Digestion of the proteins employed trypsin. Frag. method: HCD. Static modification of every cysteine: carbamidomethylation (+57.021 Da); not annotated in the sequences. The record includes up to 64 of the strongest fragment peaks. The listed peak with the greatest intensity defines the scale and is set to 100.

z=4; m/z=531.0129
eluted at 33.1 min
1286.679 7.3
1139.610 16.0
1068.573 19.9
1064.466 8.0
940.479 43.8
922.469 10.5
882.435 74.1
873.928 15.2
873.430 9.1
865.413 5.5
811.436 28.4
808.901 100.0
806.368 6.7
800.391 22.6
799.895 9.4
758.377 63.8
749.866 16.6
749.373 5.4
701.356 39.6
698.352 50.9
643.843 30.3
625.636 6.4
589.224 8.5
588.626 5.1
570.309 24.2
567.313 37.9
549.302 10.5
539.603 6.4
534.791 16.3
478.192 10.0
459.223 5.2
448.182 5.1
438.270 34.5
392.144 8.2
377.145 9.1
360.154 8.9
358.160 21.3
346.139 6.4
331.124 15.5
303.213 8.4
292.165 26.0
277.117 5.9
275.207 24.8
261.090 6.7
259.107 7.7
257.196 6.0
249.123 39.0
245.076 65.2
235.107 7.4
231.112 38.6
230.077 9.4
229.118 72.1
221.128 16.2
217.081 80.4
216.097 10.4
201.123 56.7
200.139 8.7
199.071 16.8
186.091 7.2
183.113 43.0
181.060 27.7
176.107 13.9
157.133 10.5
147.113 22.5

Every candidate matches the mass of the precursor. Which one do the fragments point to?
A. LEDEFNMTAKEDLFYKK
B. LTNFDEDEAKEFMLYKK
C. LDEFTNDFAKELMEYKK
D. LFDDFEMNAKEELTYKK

Selected: C, LDEFTNDFAKELMEYKK.

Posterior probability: 0.99
Peaks accounted for: 808.901 y13^2+, 217.081 DE-CO internal, 882.435 y14^2+, 229.118 b2, 245.076 DE internal, 758.377 y12^2+, 201.123 a2, 698.352 y5, 940.479 y7, 701.356 y11^2+, 249.123 FT internal, 231.112 FT-H2O internal, 567.313 y4, 438.270 y3, 643.843 y10^2+, 811.436 y6, 292.165 YK internal, 275.207 y2, 570.309 y9^2+, 800.391 y13-NH3^2+, 147.113 y1, 358.160 b3, 1068.573 y8, 749.866 y12-NH3^2+, 534.791 y8^2+, 221.128 FT-CO internal, 1139.610 y9, 331.124 TND internal, 873.928 y14-NH3^2+, 549.302 y4-H2O, 922.469 y7-H2O, 216.097 TN internal, 478.192 FTND internal, 230.077 ND internal, 799.895 y13-H2O^2+, 873.430 y14-H2O^2+, 377.145 NDF internal, 200.139 AK internal, 392.144 DEF internal, 259.107 EF-H2O internal, 1286.679 y10, 261.090 ME internal, 539.603 y13^3+, 257.196 y2-H2O, 277.117 EF internal, 749.373 y12-H2O^2+, 588.626 y14^3+, 448.182 NDFA internal